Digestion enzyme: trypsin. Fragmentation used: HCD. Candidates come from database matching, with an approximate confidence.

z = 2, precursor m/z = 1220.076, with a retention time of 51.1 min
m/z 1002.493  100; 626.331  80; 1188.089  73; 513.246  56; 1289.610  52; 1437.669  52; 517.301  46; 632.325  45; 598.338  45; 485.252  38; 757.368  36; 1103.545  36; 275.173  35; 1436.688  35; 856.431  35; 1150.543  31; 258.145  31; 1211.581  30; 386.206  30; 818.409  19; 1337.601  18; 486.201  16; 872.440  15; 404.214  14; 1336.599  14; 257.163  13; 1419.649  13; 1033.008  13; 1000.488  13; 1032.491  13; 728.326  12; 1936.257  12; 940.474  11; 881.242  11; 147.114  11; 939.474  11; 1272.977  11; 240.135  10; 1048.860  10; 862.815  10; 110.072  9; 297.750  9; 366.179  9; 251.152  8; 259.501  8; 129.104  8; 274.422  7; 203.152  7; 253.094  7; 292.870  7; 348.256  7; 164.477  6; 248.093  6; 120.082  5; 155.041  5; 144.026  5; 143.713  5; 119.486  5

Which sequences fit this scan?
#1 FIDHLMVM(+15.99)FGETPSWDLEQK (prob. 0.90)
#2 FIDHLM(+15.99)VMFGETPSWDLEQK (prob. 0.10)

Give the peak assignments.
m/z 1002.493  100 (y8); 626.331  80 (b5); 1188.089  73 (n/a); 513.246  56 (b4); 1289.610  52 (y11); 1437.669  52 (b12); 517.301  46 (y4); 632.325  45 (y5); 598.338  45 (a5); 485.252  38 (a4); 757.368  36 (b6); 1103.545  36 (y9); 275.173  35 (y2); 1436.688  35 (y12); 856.431  35 (b7); 1150.543  31 (b9); 258.145  31 (y2-NH3); 1211.581  30 (precursor-NH3++); 386.206  30 (y3-H2O); 818.409  19 (y6); 1337.601  18 (b11 13C); 486.201  16 (internal PSWD); 872.440  15 (n/a); 404.214  14 (y3); 1336.599  14 (b11); 257.163  13 (y2-H2O); 1419.649  13 (b12-H2O); 1033.008  13 (n/a); 1000.488  13 (y17-CH4SO++); 1032.491  13 (y17++); 728.326  12 (internal PSWDLE); 1936.257  12 (n/a); 940.474  11 (b8-CH4SO 13C); 881.242  11 (n/a); 147.114  11 (y1); 939.474  11 (b8-CH4SO); 1272.977  11 (n/a); 240.135  10 (n/a); 1048.860  10 (n/a); 862.815  10 (n/a); 110.072  9 (immonium H); 297.750  9 (n/a); 366.179  9 (internal IDH); 251.152  8 (internal HL); 259.501  8 (n/a); 129.104  8 (y1-H2O); 274.422  7 (n/a); 203.152  7 (n/a); 253.094  7 (internal DH); 292.870  7 (n/a); 348.256  7 (n/a); 164.477  6 (n/a); 248.093  6 (n/a); 120.082  5 (immonium F); 155.041  5 (n/a); 144.026  5 (n/a); 143.713  5 (n/a); 119.486  5 (n/a)

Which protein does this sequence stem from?
Tetratricopeptide repeat protein 4 (TTC4, O95801), residues 300 to 319.

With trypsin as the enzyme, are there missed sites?
No, none.